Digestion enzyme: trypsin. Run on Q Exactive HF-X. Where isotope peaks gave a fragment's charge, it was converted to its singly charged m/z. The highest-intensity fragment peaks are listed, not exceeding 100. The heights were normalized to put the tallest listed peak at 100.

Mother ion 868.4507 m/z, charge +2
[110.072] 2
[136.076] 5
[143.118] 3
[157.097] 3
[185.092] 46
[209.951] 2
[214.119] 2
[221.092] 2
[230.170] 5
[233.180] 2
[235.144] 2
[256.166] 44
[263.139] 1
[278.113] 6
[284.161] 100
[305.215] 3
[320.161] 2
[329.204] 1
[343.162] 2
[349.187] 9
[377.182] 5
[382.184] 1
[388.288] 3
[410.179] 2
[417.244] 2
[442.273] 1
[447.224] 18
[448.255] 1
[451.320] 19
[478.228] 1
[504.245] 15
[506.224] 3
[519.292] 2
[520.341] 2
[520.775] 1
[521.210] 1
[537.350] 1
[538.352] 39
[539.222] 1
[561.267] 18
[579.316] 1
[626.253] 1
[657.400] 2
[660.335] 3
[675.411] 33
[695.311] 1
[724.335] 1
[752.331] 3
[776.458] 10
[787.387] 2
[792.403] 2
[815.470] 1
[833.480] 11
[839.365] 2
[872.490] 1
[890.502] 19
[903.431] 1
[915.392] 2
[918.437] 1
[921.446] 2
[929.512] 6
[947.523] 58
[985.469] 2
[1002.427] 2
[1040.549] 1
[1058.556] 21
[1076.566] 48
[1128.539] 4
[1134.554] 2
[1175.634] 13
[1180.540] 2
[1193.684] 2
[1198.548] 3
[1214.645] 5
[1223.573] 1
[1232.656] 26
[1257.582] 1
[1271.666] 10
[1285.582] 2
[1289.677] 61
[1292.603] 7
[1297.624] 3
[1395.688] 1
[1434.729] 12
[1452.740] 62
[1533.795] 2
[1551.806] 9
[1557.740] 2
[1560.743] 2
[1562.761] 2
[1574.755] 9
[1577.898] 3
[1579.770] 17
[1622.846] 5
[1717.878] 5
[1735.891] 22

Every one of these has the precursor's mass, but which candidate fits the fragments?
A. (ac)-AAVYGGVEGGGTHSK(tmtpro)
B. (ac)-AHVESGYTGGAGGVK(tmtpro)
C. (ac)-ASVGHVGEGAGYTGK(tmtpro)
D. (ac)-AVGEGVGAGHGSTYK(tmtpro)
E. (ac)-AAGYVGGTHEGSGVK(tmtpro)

(ac)-AAVYGGVEGGGTHSK(tmtpro), option A.

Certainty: high
Assignments: {"110.07": "H immonium", "136.08": "Y immonium", "157.10": "a2", "185.09": "b2", "214.12": "GGV internal", "221.09": "YG internal", "235.14": "VY-CO internal", "256.17": "a3", "263.14": "VY internal", "278.11": "YGG internal", "284.16": "b3", "305.22": "whole tag", "320.16": "VYG internal", "343.16": "GGVE internal", "377.18": "VYGG internal", "447.22": "b4", "451.32": "y1", "504.25": "b5", "520.34": "y2-H2O", "538.35": "y2", "561.27": "b6", "579.32": "y9-H2O(2+)", "657.40": "y3-H2O", "660.34": "b7", "675.41": "y3", "776.46": "y4", "815.47": "y5-H2O", "833.48": "y5", "872.49": "y6-H2O", "890.50": "y6", "929.51": "y7-H2O", "947.52": "y7", "1058.56": "y8-H2O", "1076.57": "y8", "1175.63": "y9", "1180.54": "b13-H2O", "1198.55": "b13", "1214.65": "y10-H2O", "1232.66": "y10", "1257.58": "a14", "1271.67": "y11-H2O", "1285.58": "b14", "1289.68": "y11", "1434.73": "y12-H2O", "1452.74": "y12", "1533.80": "y13-H2O", "1551.81": "y13", "1622.85": "y14", "1735.89": "precursor"}